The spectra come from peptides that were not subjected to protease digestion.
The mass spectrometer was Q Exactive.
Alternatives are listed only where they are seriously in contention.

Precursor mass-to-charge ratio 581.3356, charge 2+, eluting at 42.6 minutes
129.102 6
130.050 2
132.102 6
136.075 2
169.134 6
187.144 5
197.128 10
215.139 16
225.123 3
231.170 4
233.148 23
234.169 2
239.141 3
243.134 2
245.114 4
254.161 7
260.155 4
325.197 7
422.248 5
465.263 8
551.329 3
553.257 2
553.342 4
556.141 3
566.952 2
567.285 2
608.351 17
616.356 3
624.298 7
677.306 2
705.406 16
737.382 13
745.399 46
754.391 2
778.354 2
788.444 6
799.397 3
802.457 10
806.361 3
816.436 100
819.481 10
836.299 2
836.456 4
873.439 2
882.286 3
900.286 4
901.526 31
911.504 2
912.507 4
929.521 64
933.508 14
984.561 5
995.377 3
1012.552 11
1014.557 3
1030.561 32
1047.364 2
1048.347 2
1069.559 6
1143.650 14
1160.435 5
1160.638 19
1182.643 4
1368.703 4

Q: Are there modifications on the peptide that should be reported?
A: No modification to report.

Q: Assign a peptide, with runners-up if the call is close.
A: RPAPPPEALTL - very high

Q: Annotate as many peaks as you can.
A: 132.102 y1 | 215.139 y2-H2O | 233.148 y2 | 254.161 b2 | 260.155 b5 2+ | 325.197 b3 | 422.248 b4 | 465.263 b9 2+ | 616.356 b6 | 745.399 b7 | 788.444 a8 | 816.436 b8 | 901.526 a9 | 911.504 b9-H2O | 929.521 b9 | 1012.552 b10-H2O | 1030.561 b10

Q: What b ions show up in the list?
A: b2, b3, b4, b5, b6, b7, b8, b9 and b10.

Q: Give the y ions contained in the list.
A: y1 and y2.

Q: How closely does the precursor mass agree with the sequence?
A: Against the calculated m/z of 581.3350, the error is +1.1 ppm.